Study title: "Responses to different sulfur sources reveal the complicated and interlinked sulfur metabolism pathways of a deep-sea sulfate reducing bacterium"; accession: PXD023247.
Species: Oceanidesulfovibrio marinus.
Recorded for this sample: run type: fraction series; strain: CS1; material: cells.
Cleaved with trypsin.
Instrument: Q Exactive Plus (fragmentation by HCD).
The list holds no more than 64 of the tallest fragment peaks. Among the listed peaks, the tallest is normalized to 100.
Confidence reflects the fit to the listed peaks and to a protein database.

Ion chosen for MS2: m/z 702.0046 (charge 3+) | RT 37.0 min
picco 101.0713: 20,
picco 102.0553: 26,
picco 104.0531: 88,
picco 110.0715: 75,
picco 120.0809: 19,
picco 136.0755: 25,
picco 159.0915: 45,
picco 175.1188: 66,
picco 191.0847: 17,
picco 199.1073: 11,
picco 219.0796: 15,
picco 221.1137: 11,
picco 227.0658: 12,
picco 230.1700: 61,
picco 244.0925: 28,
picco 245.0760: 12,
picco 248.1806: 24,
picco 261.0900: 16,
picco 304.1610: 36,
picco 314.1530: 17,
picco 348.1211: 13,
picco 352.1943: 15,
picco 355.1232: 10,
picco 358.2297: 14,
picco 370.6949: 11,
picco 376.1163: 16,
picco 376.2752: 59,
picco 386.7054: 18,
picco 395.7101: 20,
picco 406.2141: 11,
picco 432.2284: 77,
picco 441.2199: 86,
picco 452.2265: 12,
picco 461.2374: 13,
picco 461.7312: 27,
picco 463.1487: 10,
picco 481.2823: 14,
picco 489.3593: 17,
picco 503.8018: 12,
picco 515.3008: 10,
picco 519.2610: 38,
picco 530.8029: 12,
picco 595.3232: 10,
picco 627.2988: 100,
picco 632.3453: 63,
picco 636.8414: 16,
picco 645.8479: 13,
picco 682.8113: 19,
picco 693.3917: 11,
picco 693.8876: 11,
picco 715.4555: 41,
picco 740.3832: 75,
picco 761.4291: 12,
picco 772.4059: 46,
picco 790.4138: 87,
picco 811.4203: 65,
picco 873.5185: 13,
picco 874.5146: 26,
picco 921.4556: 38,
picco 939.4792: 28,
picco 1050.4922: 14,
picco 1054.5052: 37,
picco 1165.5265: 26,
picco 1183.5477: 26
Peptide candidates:
  [TMT6plex]-SN[Deamidated]SLASMEDQALWHER (confidence 0.98)
Formula: C86[13C]4H139N24[15N]O31S
Explained intensity: 76%
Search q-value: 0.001
Organism: Oceanidesulfovibrio marinus
Annotation:
m/z 101.0713: imm. Q
m/z 102.0553: imm. E
m/z 104.0531: imm. M
m/z 110.0715: imm. H
m/z 159.0915: imm. W
m/z 175.1188: y1
m/z 191.0847: SM-CO internal
m/z 219.0796: SM internal
m/z 221.1137: y3^2+
m/z 227.0658: ED-H2O internal
m/z 230.1700: tag ion
m/z 244.0925: DQ internal
m/z 245.0760: ED internal
m/z 261.0900: ME internal
m/z 304.1610: y2
m/z 314.1530: y4^2+
m/z 348.1211: SME internal
m/z 370.6949: y5^2+
m/z 376.1163: MED internal
m/z 406.2141: y6^2+
m/z 432.2284: b2
m/z 441.2199: y3
m/z 461.2374: y7-H2O^2+
m/z 461.7312: y7-NH3^2+
m/z 463.1487: SMED internal
m/z 519.2610: b3
m/z 627.2988: y4
m/z 632.3453: b4
m/z 740.3832: y5
m/z 772.4059: b6-H2O
m/z 790.4138: b6
m/z 811.4203: y6
m/z 921.4556: b7
m/z 939.4792: y7
m/z 1050.4922: b8
m/z 1054.5052: y8
m/z 1165.5265: b9
m/z 1183.5477: y9